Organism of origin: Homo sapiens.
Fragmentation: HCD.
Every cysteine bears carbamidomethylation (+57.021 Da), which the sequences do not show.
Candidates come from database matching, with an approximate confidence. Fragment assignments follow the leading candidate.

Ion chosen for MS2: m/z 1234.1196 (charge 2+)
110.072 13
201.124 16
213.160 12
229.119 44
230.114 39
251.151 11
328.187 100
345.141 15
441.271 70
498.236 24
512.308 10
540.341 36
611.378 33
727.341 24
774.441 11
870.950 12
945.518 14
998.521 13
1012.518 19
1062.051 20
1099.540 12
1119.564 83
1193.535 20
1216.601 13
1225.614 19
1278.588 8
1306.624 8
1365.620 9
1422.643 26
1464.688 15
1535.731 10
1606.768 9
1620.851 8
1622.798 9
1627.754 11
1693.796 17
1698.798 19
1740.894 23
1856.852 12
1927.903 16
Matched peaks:
  230.114 y2
  345.141 y3
  727.341 y6
  1278.588 y10
  1365.620 y11
  1422.643 y12
  1535.731 y13
  1606.768 y14
  1693.796 y15
  1856.852 y16
  1927.903 y17
  229.119 b2
  328.187 b3
  441.271 b4
  540.341 b5
  611.378 b6
  774.441 b7
  1740.894 b16
  870.950 b16 2+
  1012.518 b18 2+
  1062.051 b19 2+
  1119.564 b20 2+
  201.124 a2
  1225.614 precursor-NH3 2+
  213.160 int IV
  498.236 int PWVD
  110.072 immonium H
Sequence: DIVLVAYSALGSHREEPWVDPN
Estimated confidence: confident
Alternative assignments: none
PTMs: none | Share of listed intensity explained: 82% | Cleavages seen: 15 of 21 | Observed mass: 2466.225 Da | Order taken from the database: D1-I2, H13-E16, P17-W18, P21-N22